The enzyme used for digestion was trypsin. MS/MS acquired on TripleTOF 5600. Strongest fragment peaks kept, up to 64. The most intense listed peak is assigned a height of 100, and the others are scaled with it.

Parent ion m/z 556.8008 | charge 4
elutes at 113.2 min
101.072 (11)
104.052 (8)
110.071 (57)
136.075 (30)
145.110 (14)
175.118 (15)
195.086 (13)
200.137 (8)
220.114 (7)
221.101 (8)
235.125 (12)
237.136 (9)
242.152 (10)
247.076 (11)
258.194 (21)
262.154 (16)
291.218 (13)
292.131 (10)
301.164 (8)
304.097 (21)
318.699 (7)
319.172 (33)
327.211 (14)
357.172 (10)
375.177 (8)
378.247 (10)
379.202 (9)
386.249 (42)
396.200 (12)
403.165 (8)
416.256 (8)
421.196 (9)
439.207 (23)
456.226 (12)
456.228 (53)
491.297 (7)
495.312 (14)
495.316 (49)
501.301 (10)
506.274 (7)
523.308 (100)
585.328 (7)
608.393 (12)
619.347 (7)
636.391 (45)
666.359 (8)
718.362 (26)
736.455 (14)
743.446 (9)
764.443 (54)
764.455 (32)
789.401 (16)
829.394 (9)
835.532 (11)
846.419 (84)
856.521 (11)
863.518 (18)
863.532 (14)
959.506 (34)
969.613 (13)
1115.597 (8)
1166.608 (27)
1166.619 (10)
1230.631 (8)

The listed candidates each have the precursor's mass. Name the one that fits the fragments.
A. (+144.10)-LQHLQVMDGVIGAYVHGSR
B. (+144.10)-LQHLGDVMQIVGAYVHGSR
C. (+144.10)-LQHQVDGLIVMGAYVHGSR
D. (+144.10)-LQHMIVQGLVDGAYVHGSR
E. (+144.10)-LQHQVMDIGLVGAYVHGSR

Choice A ((+144.10)-LQHLQVMDGVIGAYVHGSR).

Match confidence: 99%
Peak assignments: immonium Q 101.07, immonium M 104.05, immonium H 110.07, immonium Y 136.08, whole tag 145.11, y1+ 175.12, int(HG) 195.09, int(VH) 237.14, int(LQ) 242.15, int(MD) 247.08, b1+ 258.19, y2+ 262.15, int(GAY) 292.13, y3-H2O+ 301.16, int(MDG) 304.10, b4++ 318.70, y3+ 319.17, b2+ 386.25, int(VMDG) 403.17, y4-NH3+ 439.21, y4+ 456.23, a3+ 495.32, b3+ 523.31, b4+ 636.39, y6+ 718.36, a5+ 736.46, b5+ 764.46, y7+ 789.40, y8-NH3+ 829.39, y8+ 846.42, b6+ 863.52, y9+ 959.51, y11+ 1115.60, b9+ 1166.61, y12+ 1230.63